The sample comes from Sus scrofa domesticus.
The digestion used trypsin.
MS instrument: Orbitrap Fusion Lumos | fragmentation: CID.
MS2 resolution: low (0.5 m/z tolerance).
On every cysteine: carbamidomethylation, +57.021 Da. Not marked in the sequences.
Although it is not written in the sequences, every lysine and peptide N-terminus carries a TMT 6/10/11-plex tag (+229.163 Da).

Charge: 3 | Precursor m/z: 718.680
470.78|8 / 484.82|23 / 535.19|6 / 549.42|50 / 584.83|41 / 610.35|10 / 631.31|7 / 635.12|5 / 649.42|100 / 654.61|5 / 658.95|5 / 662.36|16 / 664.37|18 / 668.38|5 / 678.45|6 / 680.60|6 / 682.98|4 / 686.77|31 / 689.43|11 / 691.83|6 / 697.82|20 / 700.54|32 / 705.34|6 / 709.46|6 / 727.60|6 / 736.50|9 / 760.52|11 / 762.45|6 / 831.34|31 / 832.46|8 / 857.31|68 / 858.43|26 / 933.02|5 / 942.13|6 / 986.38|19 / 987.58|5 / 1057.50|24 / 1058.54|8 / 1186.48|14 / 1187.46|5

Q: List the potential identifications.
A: ETTQAAHEAEPESGSQPR
Chance of being right: 0.99

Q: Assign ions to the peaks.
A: [(484.82, "b(7)^2 or y(9)-H2O^2"), (549.42, "b(8)^2"), (584.83, "b(9)^2"), (631.31, "y(6)"), (649.42, "b(10)^2"), (662.36, "y(12)^2"), (697.82, "y(13)^2 or b(11)^2"), (760.52, "b(5) or y(7)"), (762.45, "b(12)^2"), (831.34, "b(6)"), (832.46, "b(6) M+1"), (857.31, "y(8)"), (858.43, "y(8) M+1"), (933.02, "b(16)-H2O^2"), (942.13, "b(16)^2"), (986.38, "y(9)"), (987.58, "y(9) M+1"), (1057.50, "y(10)"), (1058.54, "y(10) M+1"), (1186.48, "y(11)"), (1187.46, "y(11) M+1")]

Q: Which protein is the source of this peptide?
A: Proline-rich coiled-coil 2C (PRRC2C, A0A0B8S026), residues 645 to 662.

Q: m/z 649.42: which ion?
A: The ion at m/z 649.42 is b(10)^2, corresponding to the first 10 residues (ETTQAAHEAE), charge 2+.

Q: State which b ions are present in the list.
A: b6, b8, b9, b10, b12 and b16.